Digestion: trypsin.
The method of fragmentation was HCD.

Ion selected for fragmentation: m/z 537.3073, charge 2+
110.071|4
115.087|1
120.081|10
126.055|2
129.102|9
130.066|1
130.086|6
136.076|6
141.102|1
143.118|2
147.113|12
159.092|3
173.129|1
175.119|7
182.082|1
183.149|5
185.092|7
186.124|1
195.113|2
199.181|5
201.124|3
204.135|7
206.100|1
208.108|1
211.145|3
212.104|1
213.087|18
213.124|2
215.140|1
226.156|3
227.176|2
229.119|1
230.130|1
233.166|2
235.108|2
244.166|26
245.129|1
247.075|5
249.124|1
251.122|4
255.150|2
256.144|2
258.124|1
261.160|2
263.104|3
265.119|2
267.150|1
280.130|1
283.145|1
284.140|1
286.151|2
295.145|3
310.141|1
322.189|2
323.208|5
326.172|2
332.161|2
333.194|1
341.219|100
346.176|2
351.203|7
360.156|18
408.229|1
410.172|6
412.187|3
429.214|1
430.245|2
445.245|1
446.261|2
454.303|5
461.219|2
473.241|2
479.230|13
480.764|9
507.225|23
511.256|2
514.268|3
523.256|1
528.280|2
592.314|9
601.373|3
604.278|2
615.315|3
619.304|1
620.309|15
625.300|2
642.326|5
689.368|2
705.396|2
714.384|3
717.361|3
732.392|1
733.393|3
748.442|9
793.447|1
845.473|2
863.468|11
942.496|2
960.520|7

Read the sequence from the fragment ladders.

In neutral form, the 2+ precursor at m/z 537.3073 has a mass of 1072.600 Da.

y series (read from the C-terminus; start 19.018, water plus a proton):
y1 147.113: +128.095 = K
y2 244.166: +97.053 = P
y3 341.219: +97.053 = P
y4 454.303: +113.084 = L/I
y5 601.373: +147.070 = F
y6 748.442: +147.069 = F
y7 863.468: +115.026 = D
y8 960.520: +97.052 = P
MH+ minus the last y ion: 113.09 = L/I

Start at 1.007 (a proton) and follow the b series from the N-terminus:
b2 211.145: +210.138 = a gap that could be L/I + P
b3 326.172: +115.027 = D
b4 473.241: +147.069 = F
b5 620.309: +147.068 = F
b6 733.393: +113.084 = L/I
Gap between the last b ion and the whole peptide (MH+, less water): 322.20 = residues not identified by this step

The matching sequence is IPDFFIPPK, which has a calculated mass of 1072.596 Da. The masses do not tell L from I, so that choice is not read from the ladders.

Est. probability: 0.99
Interpreted peaks: 120.081 is immonium F, 129.102 is y1-H2O, 130.086 is y1-NH3, 147.113 is y1, 183.149 is a2, 185.092 is internal PD-CO, 195.113 is internal PP, 211.145 is b2, 213.087 is internal PD, 226.156 is y2-H2O, 233.166 is internal FI-CO, 235.108 is internal DF-CO, 244.166 is y2, 261.160 is internal FI, 263.104 is internal DF, 267.150 is internal FF-CO, 295.145 is internal FF, 323.208 is y3-H2O, 326.172 is b3, 341.219 is y3, 360.156 is internal PDF, 408.229 is internal FFI, 410.172 is internal DFF, 445.245 is a4, 454.303 is y4, 473.241 is b4, 480.764 is y8^2, 507.225 is internal PDFF, 523.256 is internal DFFI, 592.314 is a5, 601.373 is y5, 620.309 is b5, 705.396 is a6, 717.361 is internal PDFFIP, 733.393 is b6, 748.442 is y6, 863.468 is y7, 960.520 is y8